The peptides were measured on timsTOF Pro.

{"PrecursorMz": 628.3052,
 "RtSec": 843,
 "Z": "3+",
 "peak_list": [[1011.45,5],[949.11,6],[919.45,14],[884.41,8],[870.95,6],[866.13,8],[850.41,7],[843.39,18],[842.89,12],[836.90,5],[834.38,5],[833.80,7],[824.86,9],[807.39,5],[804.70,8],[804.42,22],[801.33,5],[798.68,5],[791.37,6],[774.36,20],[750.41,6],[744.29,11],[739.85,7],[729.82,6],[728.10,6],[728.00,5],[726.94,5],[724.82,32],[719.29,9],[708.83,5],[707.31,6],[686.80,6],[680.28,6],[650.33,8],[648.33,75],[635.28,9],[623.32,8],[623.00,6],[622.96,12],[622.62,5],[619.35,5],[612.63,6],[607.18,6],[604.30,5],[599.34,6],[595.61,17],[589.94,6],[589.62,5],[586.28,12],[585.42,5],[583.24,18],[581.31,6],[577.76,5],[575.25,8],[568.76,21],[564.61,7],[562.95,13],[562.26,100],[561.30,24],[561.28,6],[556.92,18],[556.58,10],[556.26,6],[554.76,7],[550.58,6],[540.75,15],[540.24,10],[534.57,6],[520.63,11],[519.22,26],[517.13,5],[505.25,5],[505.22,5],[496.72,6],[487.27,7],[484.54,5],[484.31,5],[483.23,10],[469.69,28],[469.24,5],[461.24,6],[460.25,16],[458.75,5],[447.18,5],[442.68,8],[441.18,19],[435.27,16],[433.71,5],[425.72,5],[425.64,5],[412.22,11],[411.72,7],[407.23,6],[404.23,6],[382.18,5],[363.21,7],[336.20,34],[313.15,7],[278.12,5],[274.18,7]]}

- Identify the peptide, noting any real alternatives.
  1. VVHVYDHNDGVSTGEVR [0.99]

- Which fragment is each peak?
  y2	274.18
b3	336.20
b7²⁺	425.72
b4	435.27
y4	460.25
b9²⁺	540.24
y5	561.30
y15³⁺	562.26
b10²⁺	568.76
y6	648.33
y13²⁺	724.82
y14²⁺	774.36
y8	804.42
y15-NH3²⁺	834.38
y15²⁺	842.89
y15²⁺ isotope	843.39
b7	850.41
y9	919.45